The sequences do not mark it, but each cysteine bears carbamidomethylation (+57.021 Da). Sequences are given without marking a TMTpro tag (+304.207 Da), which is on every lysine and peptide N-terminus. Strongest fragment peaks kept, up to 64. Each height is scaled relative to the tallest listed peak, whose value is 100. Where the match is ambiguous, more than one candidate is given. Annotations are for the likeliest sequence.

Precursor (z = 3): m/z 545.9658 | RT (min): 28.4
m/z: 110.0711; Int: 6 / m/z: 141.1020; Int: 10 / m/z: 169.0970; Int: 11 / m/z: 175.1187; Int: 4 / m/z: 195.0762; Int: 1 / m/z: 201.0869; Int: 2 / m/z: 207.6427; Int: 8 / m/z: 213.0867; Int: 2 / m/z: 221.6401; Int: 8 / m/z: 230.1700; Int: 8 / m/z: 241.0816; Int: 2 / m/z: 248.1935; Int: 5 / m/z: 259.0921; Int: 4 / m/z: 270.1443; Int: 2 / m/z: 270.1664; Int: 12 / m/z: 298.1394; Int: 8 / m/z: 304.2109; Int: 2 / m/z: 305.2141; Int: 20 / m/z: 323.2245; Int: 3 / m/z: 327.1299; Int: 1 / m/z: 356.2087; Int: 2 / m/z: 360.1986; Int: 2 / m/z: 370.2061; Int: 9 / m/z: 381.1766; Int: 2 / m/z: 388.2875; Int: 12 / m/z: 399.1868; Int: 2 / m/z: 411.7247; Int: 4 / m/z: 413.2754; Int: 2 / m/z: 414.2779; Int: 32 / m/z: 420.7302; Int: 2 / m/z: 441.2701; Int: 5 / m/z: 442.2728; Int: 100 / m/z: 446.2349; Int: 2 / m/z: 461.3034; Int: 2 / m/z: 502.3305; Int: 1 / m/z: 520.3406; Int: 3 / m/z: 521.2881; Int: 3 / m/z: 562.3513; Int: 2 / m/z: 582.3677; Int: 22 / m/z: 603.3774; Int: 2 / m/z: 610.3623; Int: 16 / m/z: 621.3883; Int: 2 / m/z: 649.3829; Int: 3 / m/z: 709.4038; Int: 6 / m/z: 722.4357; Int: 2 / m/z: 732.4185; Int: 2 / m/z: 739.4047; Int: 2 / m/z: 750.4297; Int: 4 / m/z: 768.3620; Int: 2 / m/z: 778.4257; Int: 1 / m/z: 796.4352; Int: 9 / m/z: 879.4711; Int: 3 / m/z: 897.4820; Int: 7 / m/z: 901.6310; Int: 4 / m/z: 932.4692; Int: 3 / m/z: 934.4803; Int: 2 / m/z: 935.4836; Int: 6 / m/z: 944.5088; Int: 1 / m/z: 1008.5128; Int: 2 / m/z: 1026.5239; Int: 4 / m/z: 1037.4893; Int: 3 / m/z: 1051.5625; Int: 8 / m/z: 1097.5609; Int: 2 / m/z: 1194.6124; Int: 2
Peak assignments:
110.0711	imm H
141.1020	internal PA-28
169.0970	internal PA
201.0869	internal AE
221.6401	b1(2+)
259.0921	y2-18
270.1664	b2(2+)
298.1394	internal PAE
305.2141	whole tag
370.2061	b4(2+)
399.1868	internal PAET
411.7247	b5-18(2+)
414.2779	a1
420.7302	b5(2+)
442.2728	b1
502.3305	internal SK-18
520.3406	internal SK
562.3513	internal KE
582.3677	a3
603.3774	internal TSK-18
610.3623	b3
621.3883	internal TSK
649.3829	internal SKE
709.4038	y3
739.4047	b4
750.4297	internal ETSK
778.4257	y4-18
796.4352	y4
879.4711	y5-18
897.4820	y5
1008.5128	y6-18
1026.5239	y6
1097.5609	y7
1194.6124	y8
Peptide candidates: {"HPAETSKEE": "almost certain, 99%"}
PTMs: only the fixed ones
Formula: C58[13C]14H116N14[15N]4O24
Calculated monoisotopic mass: 1634.8761 Da
Precursor error: -0.3 ppm
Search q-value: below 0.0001
Taxon: Mus musculus
Precursor neutral mass: 1634.876 Da

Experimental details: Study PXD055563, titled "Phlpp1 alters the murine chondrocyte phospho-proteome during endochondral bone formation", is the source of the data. Taxon: Mus musculus. The sample: material: chondrocytes; extract: total protein (unenriched); fraction: 05. Enzymatic digestion was performed using trypsin. Recorded on Orbitrap Fusion Lumos.